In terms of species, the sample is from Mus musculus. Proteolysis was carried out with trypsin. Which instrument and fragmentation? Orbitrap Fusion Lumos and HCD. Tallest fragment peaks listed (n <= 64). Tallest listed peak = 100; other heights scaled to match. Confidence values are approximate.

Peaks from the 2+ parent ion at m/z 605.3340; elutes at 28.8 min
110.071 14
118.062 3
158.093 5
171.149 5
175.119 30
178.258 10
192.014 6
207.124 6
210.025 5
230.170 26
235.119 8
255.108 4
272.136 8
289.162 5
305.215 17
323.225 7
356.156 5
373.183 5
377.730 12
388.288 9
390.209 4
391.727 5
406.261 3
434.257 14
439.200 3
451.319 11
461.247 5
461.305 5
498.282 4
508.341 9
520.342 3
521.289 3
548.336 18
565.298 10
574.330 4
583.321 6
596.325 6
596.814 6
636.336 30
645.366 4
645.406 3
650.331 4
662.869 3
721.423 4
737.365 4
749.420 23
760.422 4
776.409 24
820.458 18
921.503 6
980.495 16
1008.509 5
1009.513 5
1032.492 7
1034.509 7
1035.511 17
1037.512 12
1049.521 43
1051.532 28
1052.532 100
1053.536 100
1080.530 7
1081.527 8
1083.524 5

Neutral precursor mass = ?
The value is 1208.653 Da, the product of (m/z − 1.00728) and 2.

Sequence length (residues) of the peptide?
Its length is 8 residues.

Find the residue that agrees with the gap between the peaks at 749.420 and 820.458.
The two peaks differ by 71.038; this matches alanine (A), residue mass 71.037.

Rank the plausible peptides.
* [TMTpro]-EMALATNR, almost certain, 99%

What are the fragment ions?
158.093 (y1-NH3+), 175.119 (y1+), 272.136 (y2-NH3+), 289.162 (y2+), 305.215 (tag ion), 373.183 (y3-NH3+), 390.209 (y3+), 406.261 (a1+), 434.257 (b1+), 461.247 (y4+), 565.298 (b2+), 574.330 (y5+), 596.325 (precursor-H2O++), 596.814 (precursor-NH3++), 636.336 (b3+), 645.366 (y6+), 721.423 (a4+), 749.420 (b4+), 776.409 (y7+), 820.458 (b5+), 921.503 (b6+)

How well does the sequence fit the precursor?
Calculated m/z: 605.3327; error: +2.2 ppm.

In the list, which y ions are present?
y1, y2, y3, y4, y5, y6 and y7.

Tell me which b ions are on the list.
b1, b2, b3, b4, b5 and b6.

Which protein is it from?
Vacuolar protein sorting-associated protein 37C (Vps37c, Q8R105), residues 40 to 47.